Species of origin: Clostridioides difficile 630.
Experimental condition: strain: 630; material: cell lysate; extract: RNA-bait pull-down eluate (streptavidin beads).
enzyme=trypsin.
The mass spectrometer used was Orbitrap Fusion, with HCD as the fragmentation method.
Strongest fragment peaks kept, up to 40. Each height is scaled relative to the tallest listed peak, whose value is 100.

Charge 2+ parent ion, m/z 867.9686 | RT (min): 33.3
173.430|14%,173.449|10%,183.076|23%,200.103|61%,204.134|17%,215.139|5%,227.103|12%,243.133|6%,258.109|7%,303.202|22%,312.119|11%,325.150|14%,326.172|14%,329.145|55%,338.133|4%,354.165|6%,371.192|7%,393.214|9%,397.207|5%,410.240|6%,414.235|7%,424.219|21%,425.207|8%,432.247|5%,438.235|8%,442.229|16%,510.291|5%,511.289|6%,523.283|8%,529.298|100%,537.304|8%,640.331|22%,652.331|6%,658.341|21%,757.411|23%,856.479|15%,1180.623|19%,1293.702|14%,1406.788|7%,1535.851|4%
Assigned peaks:
ion	m/z
b2-NH3	183.076
b2	200.103
y2	204.134
int. EL-CO	215.139
int. EP	227.103
int. EL	243.133
int. QE	258.109
y3	303.202
b3-NH3	312.119
int. IN[-17.0265]N	325.150
int. VEP	326.172
b3	329.145
int. QEL	371.192
y4-H2O	414.235
b4-H2O	424.219
b4-NH3	425.207
y4	432.247
int. LIN[-17.0265]N	438.235
b4	442.229
y5-H2O	511.289
y5	529.298
b5-H2O	537.304
y6-H2O	640.331
b6	652.331
y6	658.341
y7	757.411
y8	856.479
y11	1180.623
y12	1293.702
y13	1406.788
Possible sequences:
- AQELIN[-17.0265]NIVVEPEVGK [tentative, 50%]
- AQELINN[-17.0265]IVVEPEVGK [speculative, 25%]